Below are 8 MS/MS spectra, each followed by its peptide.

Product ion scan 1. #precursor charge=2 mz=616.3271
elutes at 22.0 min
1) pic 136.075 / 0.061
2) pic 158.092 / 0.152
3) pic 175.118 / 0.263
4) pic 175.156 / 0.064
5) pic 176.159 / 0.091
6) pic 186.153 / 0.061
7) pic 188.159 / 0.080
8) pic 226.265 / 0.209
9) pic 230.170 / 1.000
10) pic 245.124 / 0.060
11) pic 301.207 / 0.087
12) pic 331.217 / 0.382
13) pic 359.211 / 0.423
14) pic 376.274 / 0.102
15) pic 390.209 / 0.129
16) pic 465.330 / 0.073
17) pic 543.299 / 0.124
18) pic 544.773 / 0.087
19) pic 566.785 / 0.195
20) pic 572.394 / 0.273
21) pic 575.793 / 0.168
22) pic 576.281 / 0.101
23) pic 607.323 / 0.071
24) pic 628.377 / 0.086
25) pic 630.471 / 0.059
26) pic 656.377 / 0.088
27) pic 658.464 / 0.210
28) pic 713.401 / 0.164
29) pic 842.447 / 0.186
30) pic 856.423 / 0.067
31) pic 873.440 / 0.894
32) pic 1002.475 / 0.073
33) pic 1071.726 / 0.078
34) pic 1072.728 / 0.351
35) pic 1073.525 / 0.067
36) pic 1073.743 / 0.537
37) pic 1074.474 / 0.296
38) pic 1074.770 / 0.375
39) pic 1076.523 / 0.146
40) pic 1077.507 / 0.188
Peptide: [+229.1629]-EPSLGEQSR
Certainty: 99%
Peak annotations:
y1+ +R	175.12
y3+ +QS	390.21
y5+ +GE	576.28
y8+ +PSL	873.44
b1+ +[+229.1629]-E	359.21
b3+ +PS	543.30
b4+ +L	656.38
b5+ +G	713.40
b6+ +E	842.45
y1-NH3+	158.09
y2-NH3+	245.12
y8-NH3+	856.42
a1+	331.22
precursor-H2O++	607.32
whole tag	230.17

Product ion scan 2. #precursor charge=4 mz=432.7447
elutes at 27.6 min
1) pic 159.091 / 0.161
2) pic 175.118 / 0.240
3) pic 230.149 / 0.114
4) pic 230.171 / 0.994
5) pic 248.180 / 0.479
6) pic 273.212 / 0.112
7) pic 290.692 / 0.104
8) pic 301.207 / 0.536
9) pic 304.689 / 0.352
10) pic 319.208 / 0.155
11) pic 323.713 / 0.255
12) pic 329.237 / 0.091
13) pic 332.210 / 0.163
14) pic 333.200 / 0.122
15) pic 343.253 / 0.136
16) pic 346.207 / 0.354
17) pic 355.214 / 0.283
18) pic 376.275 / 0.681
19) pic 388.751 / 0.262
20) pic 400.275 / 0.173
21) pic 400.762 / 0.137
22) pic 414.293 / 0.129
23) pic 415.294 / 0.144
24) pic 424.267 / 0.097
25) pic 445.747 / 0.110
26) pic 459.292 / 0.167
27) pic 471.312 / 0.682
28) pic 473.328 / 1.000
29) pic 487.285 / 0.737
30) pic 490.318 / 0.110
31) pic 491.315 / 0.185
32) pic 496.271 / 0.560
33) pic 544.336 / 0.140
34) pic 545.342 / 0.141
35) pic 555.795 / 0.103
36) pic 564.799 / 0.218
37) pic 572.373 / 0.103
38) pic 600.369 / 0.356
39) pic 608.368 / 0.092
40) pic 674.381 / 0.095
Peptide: [+229.1629]-AWIHTEDNK[+229.1629]R
Certainty: 99%
Peak annotations:
y1+ +R	175.12
y3++ +NK[+229.1629]	323.71
y5++ +ED	445.75
y6++ +T	496.27
y7++ +H	564.80
b1+ +[+229.1629]-A	301.21
b2+ +W	487.29
b3+ +I	600.37
y7-H2O++	555.80
a1+	273.21
a2+	459.29
a3+	572.37
W immonium	159.09
whole tag	230.17

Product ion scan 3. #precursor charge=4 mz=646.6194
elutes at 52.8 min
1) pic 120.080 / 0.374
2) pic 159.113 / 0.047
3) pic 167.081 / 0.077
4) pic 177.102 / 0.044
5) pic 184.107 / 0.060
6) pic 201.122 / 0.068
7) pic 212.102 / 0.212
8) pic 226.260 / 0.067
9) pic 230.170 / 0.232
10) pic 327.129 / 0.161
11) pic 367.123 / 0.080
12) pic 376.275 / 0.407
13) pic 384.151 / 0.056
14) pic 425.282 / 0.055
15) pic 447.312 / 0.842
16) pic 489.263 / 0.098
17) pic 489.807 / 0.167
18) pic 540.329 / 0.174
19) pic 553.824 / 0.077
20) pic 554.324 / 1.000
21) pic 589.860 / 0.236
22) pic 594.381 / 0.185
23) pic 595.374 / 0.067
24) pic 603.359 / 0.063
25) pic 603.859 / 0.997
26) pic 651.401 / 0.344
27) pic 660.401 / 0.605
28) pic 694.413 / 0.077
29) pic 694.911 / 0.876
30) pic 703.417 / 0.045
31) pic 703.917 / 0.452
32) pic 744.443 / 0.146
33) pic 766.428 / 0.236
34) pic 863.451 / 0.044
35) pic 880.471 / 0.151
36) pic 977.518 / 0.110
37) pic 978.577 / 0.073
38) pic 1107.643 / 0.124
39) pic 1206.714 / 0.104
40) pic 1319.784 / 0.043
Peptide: [+229.1629]-K[+229.1629]VYEEVLSVTPNDGFAK[+229.1629]
Certainty: 99%
Peak annotations:
y1+ +K[+229.1629]	376.28
y2+ +A	447.31
y3+ +F	594.38
y4+ +G	651.40
y5+ +D	766.43
y6+ +N	880.47
y7+ +P	977.52
y7++	489.26
b3++ +[+229.1629]-K[+229.1629]VY	425.28
b4++ +E	489.81
b5+ +E	1107.64
b5++	554.32
b6+ +V	1206.71
b6++	603.86
b7+ +L	1319.78
b7++	660.40
b8++ +S	703.92
y6-NH3+	863.45
b8-H2O++	694.91
b9-H2O++	744.44
int PN-CO	184.11
int LS	201.12
int PN	212.10
int PND	327.13
int PNDG	384.15
F immonium	120.08
whole tag	230.17

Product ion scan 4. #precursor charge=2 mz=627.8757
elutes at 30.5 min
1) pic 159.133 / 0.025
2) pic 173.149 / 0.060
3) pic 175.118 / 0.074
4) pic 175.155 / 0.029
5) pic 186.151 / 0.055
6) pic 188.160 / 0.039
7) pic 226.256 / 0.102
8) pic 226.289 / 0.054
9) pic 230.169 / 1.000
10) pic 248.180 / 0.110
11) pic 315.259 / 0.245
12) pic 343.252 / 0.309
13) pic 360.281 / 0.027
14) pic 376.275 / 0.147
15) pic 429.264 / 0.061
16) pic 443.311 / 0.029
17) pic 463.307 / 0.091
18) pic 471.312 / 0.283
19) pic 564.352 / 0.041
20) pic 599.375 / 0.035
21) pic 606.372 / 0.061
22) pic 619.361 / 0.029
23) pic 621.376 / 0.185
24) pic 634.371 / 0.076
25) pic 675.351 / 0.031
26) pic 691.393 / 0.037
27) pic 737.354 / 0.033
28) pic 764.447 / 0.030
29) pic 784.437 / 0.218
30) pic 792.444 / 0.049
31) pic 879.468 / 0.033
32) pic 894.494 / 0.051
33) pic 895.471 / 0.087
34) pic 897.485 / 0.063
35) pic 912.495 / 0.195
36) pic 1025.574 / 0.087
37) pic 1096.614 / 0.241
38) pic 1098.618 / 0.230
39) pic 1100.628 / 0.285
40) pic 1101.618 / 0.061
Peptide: [+229.1629]-IQYGTSK[+229.1629]
Certainty: 99%
Peak annotations:
y1+ +K[+229.1629]	376.28
y2+ +S	463.31
y3+ +T	564.35
y4+ +G	621.38
y5+ +Y	784.44
y6+ +Q	912.50
b1+ +[+229.1629]-I	343.25
b2+ +Q	471.31
b3+ +Y	634.37
b4+ +G	691.39
b5+ +T	792.44
b6+ +S	879.47
y6-H2O+	894.49
y6-NH3+	895.47
a1+	315.26
a2+	443.31
a3+	606.37
a5+	764.45
precursor-NH3++	619.36
whole tag	230.17

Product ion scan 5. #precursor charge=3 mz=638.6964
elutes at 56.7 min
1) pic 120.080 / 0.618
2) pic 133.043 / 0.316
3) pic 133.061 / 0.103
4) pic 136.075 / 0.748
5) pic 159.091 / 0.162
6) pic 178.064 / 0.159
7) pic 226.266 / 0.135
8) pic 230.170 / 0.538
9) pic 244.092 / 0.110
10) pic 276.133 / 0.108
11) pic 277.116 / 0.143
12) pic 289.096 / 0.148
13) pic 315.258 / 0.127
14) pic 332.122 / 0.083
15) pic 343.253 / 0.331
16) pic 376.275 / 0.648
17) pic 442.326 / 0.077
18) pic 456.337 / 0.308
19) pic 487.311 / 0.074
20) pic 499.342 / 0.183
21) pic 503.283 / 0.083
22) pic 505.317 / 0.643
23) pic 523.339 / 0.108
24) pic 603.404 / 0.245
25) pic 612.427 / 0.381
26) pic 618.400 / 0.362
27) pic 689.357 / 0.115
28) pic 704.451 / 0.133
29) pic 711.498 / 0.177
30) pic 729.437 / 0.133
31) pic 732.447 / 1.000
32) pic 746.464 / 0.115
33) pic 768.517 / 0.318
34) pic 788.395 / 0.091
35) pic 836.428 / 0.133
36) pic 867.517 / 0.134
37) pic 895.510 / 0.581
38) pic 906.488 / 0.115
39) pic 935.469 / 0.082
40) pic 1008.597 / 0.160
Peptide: [+229.1629]-LLFEYLC[+57.0215]QLEK[+229.1629]
Certainty: 99%
Peak annotations:
y1+ +K[+229.1629]	376.28
y2+ +E	505.32
y3+ +L	618.40
y4+ +Q	746.46
y5+ +C[+57.0215]	906.49
b1+ +[+229.1629]-L	343.25
b2+ +L	456.34
b3+ +F	603.40
b4+ +E	732.45
b5+ +Y	895.51
b6+ +L	1008.60
y2-H2O+	487.31
y4-NH3+	729.44
a1+	315.26
a4+	704.45
a5+	867.52
int FE	277.12
int C[+57.0215]Q	289.10
F immonium	120.08
C(cam) immonium	133.04
Y immonium	136.08
whole tag	230.17

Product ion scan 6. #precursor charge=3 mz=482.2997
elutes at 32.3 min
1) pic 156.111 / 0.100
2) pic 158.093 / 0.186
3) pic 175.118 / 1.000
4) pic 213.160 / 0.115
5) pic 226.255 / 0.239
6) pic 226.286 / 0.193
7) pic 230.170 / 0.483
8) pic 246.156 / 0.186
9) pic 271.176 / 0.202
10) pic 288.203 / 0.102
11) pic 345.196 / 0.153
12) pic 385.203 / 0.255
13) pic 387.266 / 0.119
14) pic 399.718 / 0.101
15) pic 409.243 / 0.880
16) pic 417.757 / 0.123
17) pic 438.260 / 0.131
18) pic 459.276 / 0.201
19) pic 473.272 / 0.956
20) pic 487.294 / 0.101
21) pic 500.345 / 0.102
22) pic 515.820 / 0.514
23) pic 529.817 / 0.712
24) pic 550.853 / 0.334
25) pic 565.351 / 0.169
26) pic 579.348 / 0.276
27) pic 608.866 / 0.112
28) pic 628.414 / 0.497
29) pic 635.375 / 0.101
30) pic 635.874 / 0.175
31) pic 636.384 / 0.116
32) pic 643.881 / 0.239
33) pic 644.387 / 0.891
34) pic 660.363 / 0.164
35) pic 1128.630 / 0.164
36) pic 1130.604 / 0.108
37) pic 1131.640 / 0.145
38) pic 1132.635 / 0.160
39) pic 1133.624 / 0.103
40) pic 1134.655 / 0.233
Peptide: [+229.1629]-DK[+229.1629]DQLVLR
Certainty: 99%
Peak annotations:
y1+ +R	175.12
y2+ +L	288.20
y3+ +V	387.27
y5+ +QL	628.41
y7++ +K[+229.1629]D	550.85
b1+ +[+229.1629]-D	345.20
b3++ +K[+229.1629]D	409.24
b4++ +Q	473.27
b5++ +L	529.82
b6++ +V	579.35
y1-NH3+	158.09
y2-NH3+	271.18
int LV	213.16
whole tag	230.17

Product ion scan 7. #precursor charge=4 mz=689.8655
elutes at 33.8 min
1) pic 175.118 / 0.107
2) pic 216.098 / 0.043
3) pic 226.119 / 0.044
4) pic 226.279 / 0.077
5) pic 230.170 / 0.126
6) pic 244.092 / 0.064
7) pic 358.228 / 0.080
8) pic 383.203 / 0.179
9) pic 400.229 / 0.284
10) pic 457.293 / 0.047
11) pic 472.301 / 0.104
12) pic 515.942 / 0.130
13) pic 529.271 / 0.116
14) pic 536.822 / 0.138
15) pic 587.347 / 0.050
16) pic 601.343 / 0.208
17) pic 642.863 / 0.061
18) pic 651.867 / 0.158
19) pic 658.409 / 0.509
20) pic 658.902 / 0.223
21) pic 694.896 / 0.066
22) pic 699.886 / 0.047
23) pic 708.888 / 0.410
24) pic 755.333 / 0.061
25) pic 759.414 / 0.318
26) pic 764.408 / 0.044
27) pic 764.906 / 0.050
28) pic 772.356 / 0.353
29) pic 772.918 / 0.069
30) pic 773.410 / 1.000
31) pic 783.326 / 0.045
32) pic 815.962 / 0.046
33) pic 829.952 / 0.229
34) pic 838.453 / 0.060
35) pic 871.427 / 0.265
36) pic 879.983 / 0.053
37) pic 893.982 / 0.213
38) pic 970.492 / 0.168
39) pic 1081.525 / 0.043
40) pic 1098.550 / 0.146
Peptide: [+229.1629]-QVEK[+229.1629]EETNEIQVVNEEPQR
Certainty: 99%
Peak annotations:
y1+ +R	175.12
y3+ +PQ	400.23
y4+ +E	529.27
y6+ +NE	772.36
y7+ +V	871.43
y8+ +V	970.49
y9+ +Q	1098.55
b1+ +[+229.1629]-Q	358.23
b2+ +V	457.29
b4++ +EK[+229.1629]	472.30
b5++ +E	536.82
b6++ +E	601.34
b7++ +T	651.87
b8++ +N	708.89
b9++ +E	773.41
b10++ +I	829.95
b11++ +Q	893.98
y3-NH3+	383.20
y6-NH3+	755.33
y9-NH3+	1081.53
b7-H2O++	642.86
b8-H2O++	699.89
b9-H2O++	764.41
int TN	216.10
int PQ	226.12
int NE	244.09
whole tag	230.17
b9-H2O++ M+1	764.91

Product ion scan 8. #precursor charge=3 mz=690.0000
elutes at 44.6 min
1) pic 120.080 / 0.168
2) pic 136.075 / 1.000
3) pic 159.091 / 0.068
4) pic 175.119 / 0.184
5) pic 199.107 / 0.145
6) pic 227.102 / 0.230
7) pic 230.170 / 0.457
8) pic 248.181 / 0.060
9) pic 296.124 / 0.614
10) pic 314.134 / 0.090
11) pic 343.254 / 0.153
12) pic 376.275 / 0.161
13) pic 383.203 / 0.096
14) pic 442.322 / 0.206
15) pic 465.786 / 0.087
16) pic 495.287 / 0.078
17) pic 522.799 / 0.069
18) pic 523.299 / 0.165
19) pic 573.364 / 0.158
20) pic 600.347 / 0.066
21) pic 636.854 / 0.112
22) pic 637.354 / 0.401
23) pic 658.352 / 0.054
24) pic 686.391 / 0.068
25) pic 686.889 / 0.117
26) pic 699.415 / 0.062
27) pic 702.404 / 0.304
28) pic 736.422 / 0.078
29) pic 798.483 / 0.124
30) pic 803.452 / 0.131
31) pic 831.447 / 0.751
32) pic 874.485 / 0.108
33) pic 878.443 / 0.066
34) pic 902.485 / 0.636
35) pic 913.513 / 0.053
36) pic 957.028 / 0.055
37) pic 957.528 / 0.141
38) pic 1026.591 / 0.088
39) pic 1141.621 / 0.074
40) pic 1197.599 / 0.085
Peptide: [+229.1629]-HQYYNQEWTLWDR
Certainty: 90%
Peak annotations:
y1+ +R	175.12
b2+ +[+229.1629]-HQ	495.29
b3+ +Y	658.35
Y immonium	136.08
W immonium	159.09
whole tag	230.17

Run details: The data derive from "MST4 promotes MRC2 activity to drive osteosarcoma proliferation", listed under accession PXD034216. Sample: Homo sapiens. Conditions of this sample: strain: SaOS-2; material: osteosarcoma cells; tmt mix: MST4 overexpression and empty vector control, three replicates each. The enzyme used for digestion was trypsin. MS instrument: Orbitrap Fusion | fragmentation: HCD.